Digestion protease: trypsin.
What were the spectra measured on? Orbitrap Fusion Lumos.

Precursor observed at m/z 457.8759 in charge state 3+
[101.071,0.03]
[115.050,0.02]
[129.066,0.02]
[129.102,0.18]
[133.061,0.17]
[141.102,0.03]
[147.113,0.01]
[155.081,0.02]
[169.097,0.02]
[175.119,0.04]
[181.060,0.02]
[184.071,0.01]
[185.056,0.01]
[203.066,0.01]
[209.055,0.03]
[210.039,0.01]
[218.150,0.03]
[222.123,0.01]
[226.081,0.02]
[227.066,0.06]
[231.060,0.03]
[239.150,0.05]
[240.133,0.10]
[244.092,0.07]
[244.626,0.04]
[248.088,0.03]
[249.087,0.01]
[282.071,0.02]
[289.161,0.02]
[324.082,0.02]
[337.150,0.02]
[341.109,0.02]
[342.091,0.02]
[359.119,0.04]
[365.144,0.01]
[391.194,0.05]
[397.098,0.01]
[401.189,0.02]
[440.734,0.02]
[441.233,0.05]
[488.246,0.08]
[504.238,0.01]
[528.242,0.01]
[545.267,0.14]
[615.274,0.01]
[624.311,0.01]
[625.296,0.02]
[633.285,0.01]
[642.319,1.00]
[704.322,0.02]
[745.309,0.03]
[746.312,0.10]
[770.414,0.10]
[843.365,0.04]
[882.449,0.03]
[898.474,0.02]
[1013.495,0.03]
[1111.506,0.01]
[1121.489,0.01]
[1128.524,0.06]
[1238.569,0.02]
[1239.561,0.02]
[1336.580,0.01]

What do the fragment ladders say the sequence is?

A precursor at m/z 457.8759 with charge 3+ means a neutral mass of 1370.606 Da.

y series, read from the C-terminus, beginning at water plus a proton (19.018):
y1 175.119: +156.101 = R
y3 391.194: +216.075 = a mass that would fit D + T, or E + S
y4 488.246: +97.052 = P
y5 545.267: +57.021 = G
y6 642.319: +97.052 = P
y7 770.414: +128.095 = K
y8 898.474: +128.060 = Q
y9 1013.495: +115.021 = D
y10 1128.524: +115.029 = D
How far from the last y ion to MH+? 243.09 = a mass that would fit D + Q, or E + N, or G + W

b series | from N-terminus | start H+ (1.007):
b2 244.092: +243.085 = a mass that would fit D + Q, or E + N, or G + W
b3 359.119: +115.027 = D

Reading, N- to C-terminus: (243.085 Da)DDQKPGP(216.075 Da)R (unresolved stretches are given as masses).

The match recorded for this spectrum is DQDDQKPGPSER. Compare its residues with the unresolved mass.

243.085 Da is DQ, whose residues add up to 243.086.
216.075 Da is SE, whose residues add up to 216.075.
Its calculated mass is 1370.606 Da, and the precursor gives 1370.606.

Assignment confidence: 99%
What each peak is: 101.07 -> immonium Q | 155.08 -> internal PG | 175.12 -> y1 | 203.07 -> internal DD-CO | 226.08 -> b2-H2O | 227.07 -> b2-NH3 | 231.06 -> internal DD | 244.09 -> b2 | 244.63 -> y4^2 | 341.11 -> b3-H2O | 342.09 -> b3-NH3 | 359.12 -> b3 | 391.19 -> y3 | 440.73 -> y8-H2O^2 | 488.25 -> y4 | 528.24 -> y5-NH3 | 545.27 -> y5 | 624.31 -> y6-H2O | 625.30 -> y6-NH3 | 642.32 -> y6 | 770.41 -> y7 | 898.47 -> y8 | 1013.50 -> y9 | 1111.51 -> y10-NH3 | 1128.52 -> y10 | 1238.57 -> y11-H2O | 1239.56 -> y11-NH3